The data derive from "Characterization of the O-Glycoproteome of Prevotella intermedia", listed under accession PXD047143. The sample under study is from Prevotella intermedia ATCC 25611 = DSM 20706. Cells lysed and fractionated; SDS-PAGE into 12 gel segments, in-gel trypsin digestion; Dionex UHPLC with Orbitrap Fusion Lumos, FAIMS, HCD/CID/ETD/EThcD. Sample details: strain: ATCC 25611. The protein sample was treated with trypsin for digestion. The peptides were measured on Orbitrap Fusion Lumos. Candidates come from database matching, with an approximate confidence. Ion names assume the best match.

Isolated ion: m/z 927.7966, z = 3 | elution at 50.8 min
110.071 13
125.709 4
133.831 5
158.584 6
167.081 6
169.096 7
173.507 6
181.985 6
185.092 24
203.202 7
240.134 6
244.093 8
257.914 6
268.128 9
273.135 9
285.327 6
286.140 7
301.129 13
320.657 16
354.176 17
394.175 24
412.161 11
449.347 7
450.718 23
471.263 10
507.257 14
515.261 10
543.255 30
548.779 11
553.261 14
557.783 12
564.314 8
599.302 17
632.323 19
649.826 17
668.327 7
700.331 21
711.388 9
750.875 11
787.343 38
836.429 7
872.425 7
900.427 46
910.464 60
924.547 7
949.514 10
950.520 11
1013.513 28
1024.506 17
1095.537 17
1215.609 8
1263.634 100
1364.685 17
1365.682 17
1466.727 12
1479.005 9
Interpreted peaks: 1263.634 y12; 910.464 y8; 900.427 b7; 787.343 b6; 543.255 b4; 1013.513 b8; 394.175 b6 2+; 450.718 b7 2+; 700.331 y6; 632.323 y12 2+; 649.826 b11-H2O 2+; 1095.537 y10; 354.176 int PAAN; 1365.682 y13 isotope; 1024.506 y9; 599.302 b10-H2O 2+; 1364.685 y13; 320.657 b5 2+; 553.261 y5; 507.257 b8 2+; 110.071 immonium H; 301.129 b2; 557.783 b9 2+; 412.161 b3-H2O; 548.779 b9-H2O 2+; 750.875 b13-H2O 2+; 950.520 b8-CH4SO isotope; 949.514 b8-CH4SO; 515.261 a4; 471.263 int LPM(ox)L; 273.135 a2; 268.128 y5-H2O 2+; 1215.609 b10; 564.314 int PAANPL; 836.429 b7-CH4SO; 169.096 int PA; 240.134 int PAA
Proposed sequence: HYELPM(ox)LLTTTTTPAANPLFGGYEK [confident]
Modified residues: oxidation on M6; Elemental formula: C127H193N29O39S; Error: -1.8 ppm; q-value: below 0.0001; Neutral mass: 2780.368 Da; Order taken from the database: H1-Y2, E3-L4, P14-A15, P18-L19, G21-K25